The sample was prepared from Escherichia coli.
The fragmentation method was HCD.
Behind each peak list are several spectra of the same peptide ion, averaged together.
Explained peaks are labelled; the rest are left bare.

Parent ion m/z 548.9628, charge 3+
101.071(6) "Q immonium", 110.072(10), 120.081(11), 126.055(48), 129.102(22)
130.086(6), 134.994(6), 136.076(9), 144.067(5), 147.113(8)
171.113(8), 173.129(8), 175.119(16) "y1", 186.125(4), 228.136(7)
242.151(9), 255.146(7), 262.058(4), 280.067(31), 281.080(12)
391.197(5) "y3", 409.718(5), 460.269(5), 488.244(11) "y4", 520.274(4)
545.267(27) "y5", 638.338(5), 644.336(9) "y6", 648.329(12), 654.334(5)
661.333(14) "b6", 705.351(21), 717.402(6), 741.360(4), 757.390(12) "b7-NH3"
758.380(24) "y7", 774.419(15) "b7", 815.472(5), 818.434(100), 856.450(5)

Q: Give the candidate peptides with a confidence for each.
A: {"KSM(+15.99)IGQLLNVGPSER": "almost certain, 99%"}

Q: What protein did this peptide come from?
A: Dihydropteroate synthase (folP, P0AC13), residues 221 to 235.

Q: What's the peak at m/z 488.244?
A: The signal at m/z 488.244 is annotated y4: the last 4 residues (PSER), charge 1+.